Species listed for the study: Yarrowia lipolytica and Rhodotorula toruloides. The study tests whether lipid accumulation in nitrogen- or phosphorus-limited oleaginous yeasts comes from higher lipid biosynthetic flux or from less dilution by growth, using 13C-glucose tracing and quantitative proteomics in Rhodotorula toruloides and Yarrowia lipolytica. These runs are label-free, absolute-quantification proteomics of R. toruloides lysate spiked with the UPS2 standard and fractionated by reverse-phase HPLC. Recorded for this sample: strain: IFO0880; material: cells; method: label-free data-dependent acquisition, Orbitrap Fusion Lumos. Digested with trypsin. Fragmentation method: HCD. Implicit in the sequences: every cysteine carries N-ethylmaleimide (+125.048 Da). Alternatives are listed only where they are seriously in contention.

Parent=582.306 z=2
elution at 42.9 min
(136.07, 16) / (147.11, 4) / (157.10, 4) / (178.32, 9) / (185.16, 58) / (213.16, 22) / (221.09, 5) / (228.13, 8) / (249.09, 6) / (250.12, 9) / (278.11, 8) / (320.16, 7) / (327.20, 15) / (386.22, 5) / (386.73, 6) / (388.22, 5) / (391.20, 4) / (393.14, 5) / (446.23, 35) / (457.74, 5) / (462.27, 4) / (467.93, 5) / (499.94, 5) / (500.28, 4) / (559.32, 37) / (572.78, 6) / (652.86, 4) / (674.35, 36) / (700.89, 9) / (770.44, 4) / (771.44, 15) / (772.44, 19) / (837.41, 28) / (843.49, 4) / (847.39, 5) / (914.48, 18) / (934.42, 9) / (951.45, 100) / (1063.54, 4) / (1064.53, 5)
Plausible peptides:
1) VINYDLPSSR	secure, 99%
Mods: none
Elemental formula: C51H82N14O17
Calculated monoisotopic mass: 1162.5982 Da
Termini: one end was not made by the enzyme
Order taken from the database: P7-R10
Matched peaks:
951.45  y8
185.16  a2
559.32  y5
674.35  y6
446.23  y4
837.41  y7
213.16  b2
136.07  Y immonium
327.20  b3
250.12  int(NY-CO)
934.42  y8-NH3
278.11  int(NY)
228.13  int(IN)
393.14  int(NYD)
1064.53  y9
391.20  int(INY)